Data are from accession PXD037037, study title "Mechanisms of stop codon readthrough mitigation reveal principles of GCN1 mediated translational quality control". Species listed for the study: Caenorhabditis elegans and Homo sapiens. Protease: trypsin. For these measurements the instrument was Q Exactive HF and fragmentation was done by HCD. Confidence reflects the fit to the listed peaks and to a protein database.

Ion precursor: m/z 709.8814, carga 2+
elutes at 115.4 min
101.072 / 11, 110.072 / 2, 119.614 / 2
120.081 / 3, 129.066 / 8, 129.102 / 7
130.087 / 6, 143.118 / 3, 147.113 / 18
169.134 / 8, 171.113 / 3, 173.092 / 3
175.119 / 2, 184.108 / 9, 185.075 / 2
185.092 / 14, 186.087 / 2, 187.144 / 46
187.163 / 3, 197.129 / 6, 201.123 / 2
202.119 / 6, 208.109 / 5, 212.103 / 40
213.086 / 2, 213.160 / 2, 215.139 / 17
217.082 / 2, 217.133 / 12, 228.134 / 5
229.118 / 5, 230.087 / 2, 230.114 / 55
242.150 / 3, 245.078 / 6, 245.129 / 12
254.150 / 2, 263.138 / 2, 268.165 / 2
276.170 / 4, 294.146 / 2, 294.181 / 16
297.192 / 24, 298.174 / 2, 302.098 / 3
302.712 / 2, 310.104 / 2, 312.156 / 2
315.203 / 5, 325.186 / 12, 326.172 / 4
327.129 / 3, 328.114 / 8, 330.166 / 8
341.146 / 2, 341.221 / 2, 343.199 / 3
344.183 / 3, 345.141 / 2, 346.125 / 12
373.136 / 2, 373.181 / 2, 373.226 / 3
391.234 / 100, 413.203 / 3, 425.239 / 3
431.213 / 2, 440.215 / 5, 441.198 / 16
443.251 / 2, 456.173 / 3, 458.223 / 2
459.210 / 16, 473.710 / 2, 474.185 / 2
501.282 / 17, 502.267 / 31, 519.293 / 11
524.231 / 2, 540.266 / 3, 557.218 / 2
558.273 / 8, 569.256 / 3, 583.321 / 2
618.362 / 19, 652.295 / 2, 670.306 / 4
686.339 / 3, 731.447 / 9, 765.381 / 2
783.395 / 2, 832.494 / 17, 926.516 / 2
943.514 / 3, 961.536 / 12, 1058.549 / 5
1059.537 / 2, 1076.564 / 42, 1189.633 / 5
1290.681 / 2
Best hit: GATIDETIVQPFK
Probability: 99%
Other possibilities: none close
Precursor error: +2.1 ppm; Explained intensity: 78%; Bond coverage: 11 of 12; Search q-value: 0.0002; Protein match: Probable pyruvate dehydrogenase E1 component subunit alpha, mitochondrial (pdha-1, P52899); Protein positions: 373-385; Measured neutral mass: 1417.748 Da
Peak annotations:
a2	101.072
imm(F)	120.081
b2	129.066
y1-18	129.102
y1-17	130.087
y1	147.113
internal-AT	173.092
internal-TI-28	187.144
internal-TI-18	197.129
internal-ID-28	201.123
a3	202.119
b3-18	212.103
internal-IV	213.160
internal-TI	215.139
internal-DE-28	217.082
internal-PF-28	217.133
internal-VQ	228.134
internal-ID	229.118
b3	230.114
internal-DE	245.078
internal-PF	245.129
y2-18	276.170
y2	294.181
internal-TID-18	312.156
a4	315.203
b4-18	325.186
internal-ETI-18	326.172
internal-DET-18	328.114
internal-TID	330.166
internal-IVQ	341.221
b4	343.199
internal-ETI	344.183
internal-DET	346.125
y3-18	373.226
y3	391.234
b5-18	440.215
internal-ETIV	443.251
b5	458.223
internal-TIDE	459.210
y4-18	501.282
y4-17	502.267
y4	519.293
b6-18	569.256
y5	618.362
b7-18	670.306
y6	731.447
b8-18	783.395
y7	832.494
y8	961.536
y9-18	1058.549
y9-17	1059.537
y9	1076.564